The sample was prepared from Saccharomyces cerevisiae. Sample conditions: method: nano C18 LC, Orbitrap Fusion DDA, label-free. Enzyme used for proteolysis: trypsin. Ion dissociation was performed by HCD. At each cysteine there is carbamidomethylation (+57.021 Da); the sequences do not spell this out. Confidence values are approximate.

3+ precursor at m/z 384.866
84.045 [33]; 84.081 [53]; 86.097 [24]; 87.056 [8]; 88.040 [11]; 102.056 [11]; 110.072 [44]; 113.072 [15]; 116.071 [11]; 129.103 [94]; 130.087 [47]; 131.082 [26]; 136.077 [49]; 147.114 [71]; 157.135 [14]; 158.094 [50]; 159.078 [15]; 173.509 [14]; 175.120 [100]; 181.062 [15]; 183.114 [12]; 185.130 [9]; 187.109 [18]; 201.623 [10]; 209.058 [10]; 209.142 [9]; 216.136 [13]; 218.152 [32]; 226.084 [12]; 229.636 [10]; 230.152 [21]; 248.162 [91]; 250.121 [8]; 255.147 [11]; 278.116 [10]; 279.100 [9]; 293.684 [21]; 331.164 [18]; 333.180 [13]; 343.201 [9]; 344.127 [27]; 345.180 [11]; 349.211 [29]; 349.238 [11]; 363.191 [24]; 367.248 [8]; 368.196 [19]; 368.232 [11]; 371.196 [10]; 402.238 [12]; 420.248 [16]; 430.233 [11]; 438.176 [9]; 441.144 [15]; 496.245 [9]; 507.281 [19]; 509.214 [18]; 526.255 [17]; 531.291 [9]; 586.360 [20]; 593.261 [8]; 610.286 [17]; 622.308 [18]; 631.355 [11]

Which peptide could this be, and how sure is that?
{"SKDVTDSATTK": "near certain, 99%"}

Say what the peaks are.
{"147.114": "y1+", "248.162": "y2+", "349.211": "y3+", "420.248": "y4+", "507.281": "y5+", "622.308": "y6+", "216.136": "b2+", "331.164": "b3+", "430.233": "b4+", "129.103": "y1-H2O+", "130.087": "y1-NH3+", "230.152": "y2-H2O+", "116.071": "y2-NH3++", "402.238": "y4-H2O+", "201.623": "y4-H2O++", "343.201": "internal-KDV", "84.081": "K-NH3 immonium", "88.040": "D immonium"}

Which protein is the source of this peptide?
Suppressor protein STM1 (STM1, P39015), residues 73 to 83.

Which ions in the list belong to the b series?
b2, b3 and b4.